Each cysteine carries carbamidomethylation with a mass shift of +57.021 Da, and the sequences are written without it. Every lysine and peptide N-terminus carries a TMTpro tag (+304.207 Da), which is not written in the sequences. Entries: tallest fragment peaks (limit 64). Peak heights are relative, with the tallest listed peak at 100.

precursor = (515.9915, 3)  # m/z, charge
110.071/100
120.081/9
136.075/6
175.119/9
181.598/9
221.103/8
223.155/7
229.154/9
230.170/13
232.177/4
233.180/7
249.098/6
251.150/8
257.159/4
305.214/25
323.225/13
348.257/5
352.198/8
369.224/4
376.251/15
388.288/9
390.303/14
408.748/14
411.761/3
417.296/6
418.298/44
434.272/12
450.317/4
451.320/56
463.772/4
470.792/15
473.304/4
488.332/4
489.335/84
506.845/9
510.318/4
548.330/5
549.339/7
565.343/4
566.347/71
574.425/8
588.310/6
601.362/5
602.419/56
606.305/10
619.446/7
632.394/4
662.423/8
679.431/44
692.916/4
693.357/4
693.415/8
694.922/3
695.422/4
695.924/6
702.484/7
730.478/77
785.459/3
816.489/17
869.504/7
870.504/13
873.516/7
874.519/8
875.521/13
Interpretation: IAIQHLDK
Estimated probability: 99%
Formula: C58[13C]14H122N14[15N]4O18
Matched intensity: 68%
Bonds covered: 7 of 7
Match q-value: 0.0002
From protein: T-complex protein 1 subunit epsilon (Cct5, P80316)
Position in protein: 143-150
Observed mass: 1544.953 Da
Order not shown by the fragments: none
Matched peaks: {"Imm-H": 110.071, "int HL-CO": 223.155, "int HL": 251.150, "cleaved tag": 305.214, "a1+": 390.303, "y4++": 408.748, "b1+": 418.298, "b5++": 434.272, "y1+": 451.320, "y5-H2O++": 463.772, "b2+": 489.335, "precursor-NH3+++": 510.318, "b7++": 548.330, "y2+": 566.347, "a3+": 574.425, "b3+": 602.419, "y3+": 679.431, "a4+": 702.484, "b4+": 730.478, "y4+": 816.489}

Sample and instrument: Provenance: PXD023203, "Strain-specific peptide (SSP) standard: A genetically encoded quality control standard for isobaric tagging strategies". The sample was sourced from Mus musculus. Conditions of this sample: material: liver; mixed channels: liver from 8 mouse strains (129S1/SvImJ, A/J, C57BL/6J, CAST/EiJ, NOD/ShiLtJ, NZO/HlLtJ, PWK/PhJ, WSB/EiJ). Proteins were cut into peptides with trypsin. Spectra from Orbitrap Eclipse, fragmentation method HCD.